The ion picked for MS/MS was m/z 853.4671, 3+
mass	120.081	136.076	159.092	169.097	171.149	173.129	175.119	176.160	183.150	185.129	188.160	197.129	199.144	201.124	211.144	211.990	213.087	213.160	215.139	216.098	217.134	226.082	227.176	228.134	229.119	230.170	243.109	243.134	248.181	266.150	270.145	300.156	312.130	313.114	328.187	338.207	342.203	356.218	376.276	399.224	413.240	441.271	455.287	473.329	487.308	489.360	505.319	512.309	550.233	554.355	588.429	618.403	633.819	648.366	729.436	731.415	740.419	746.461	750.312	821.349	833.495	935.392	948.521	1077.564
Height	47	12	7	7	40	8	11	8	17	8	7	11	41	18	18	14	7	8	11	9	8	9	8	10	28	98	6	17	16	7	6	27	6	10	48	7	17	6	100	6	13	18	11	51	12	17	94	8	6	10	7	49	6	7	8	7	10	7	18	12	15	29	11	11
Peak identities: 376.276 -> y1 +K(tmt), 505.319 -> y2 +E, 618.403 -> y3 +I, 746.461 -> y4 +Q, 833.495 -> y5 +S, 948.521 -> y6 +D, 1077.564 -> y7 +E, 199.144 -> b2 +VV, 328.187 -> b3 +E, 441.271 -> b4 +L, 554.355 -> b5 +L, 740.419 -> b7 +AD, 487.308 -> y2-H2O, 729.436 -> y4-NH3, 171.149 -> a2, 300.156 -> internal LAD, 338.207 -> internal ELL-H2O, 342.203 -> internal VEL, 356.218 -> internal ELL, 399.224 -> internal ADIV, 413.240 -> internal LLAD, 455.287 -> internal VELL, 230.170 -> intact tag
Suggested sequence: VVELLADIVQNSSLEDSQIEK(tmt) - 0.99
Modified residues: a TMT 6/10/11-plex tag on K21 | Theoretical neutral mass: 2557.3690 Da | Mass error: +4.1 ppm | Intensity explained: 56% | Cleavages seen: 12 of 20 | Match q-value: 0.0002 | Protein: Cytochrome b-c1 complex subunit 1, mitochondrial (Uqcrc1, Q9CZ13) | Protein positions: 143-163 | Protein's organism: Mus musculus | Measured neutral mass: 2557.379 Da | Order not shown by the fragments: A6-D7, I8-L14

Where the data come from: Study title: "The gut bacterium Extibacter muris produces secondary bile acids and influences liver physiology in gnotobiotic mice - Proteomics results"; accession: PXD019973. Species of origin: Mus musculus. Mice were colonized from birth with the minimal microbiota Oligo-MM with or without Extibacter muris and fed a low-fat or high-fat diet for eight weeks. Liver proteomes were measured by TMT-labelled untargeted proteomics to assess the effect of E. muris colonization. Proteolytic enzyme: trypsin. Mass spectrometer: Q Exactive HF.